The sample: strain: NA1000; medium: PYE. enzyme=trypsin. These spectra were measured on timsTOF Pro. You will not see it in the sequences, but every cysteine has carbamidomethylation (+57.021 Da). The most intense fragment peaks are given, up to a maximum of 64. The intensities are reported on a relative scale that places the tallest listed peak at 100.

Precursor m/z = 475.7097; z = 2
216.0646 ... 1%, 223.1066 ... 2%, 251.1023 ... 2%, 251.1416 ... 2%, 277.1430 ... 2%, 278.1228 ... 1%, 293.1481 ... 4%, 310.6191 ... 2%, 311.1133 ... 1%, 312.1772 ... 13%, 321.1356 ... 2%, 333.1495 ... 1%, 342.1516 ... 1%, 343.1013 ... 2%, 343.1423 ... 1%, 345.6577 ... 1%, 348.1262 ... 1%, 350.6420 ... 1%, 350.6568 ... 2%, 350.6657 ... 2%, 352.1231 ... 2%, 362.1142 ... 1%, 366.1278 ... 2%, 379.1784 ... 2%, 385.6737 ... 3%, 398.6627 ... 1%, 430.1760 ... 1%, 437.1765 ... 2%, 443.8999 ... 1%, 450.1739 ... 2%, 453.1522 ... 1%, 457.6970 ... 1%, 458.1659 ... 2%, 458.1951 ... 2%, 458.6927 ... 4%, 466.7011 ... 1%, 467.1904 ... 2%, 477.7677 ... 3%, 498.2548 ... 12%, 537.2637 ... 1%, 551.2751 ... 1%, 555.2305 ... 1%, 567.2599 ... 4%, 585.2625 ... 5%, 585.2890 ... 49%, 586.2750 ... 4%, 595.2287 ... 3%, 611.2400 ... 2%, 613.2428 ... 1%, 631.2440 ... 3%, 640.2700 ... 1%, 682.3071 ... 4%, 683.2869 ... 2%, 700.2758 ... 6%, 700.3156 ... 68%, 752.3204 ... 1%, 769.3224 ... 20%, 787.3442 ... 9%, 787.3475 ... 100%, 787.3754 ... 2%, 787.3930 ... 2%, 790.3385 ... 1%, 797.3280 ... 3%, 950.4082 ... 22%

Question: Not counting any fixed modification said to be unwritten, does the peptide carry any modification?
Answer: Nope.

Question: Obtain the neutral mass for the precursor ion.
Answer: In daltons, 949.405, from (m/z − 1.00728) × 2.

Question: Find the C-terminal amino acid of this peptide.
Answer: Arginine, written R.

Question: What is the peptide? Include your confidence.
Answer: YSDSWHR
Estimated confidence: near certain, 99%

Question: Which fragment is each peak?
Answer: 787.35 is y(6), 700.32 is y(5), 585.29 is y(4), 950.41 is p, 312.18 is y(2), 498.25 is y(3), 682.31 is y(5)-H2O, 293.15 is y(4)++, 223.11 is a(2), 251.10 is b(2), 366.13 is b(3), 683.29 is y(5)-NH3, 350.67 is y(5)++, 466.70 is p-H2O++, 342.15 is y(5)-NH3++

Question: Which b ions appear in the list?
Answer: b2 and b3.

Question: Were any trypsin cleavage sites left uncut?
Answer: It has none.

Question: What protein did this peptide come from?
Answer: Cytochrome cbb3 oxidase, cytochrome c subunit ccoO (ccoO, A0A0H3C6N3), residues 119 to 125.

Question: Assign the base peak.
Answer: m/z 787.3475, ion y(6), the last 6 residues (SDSWHR), charge 1+.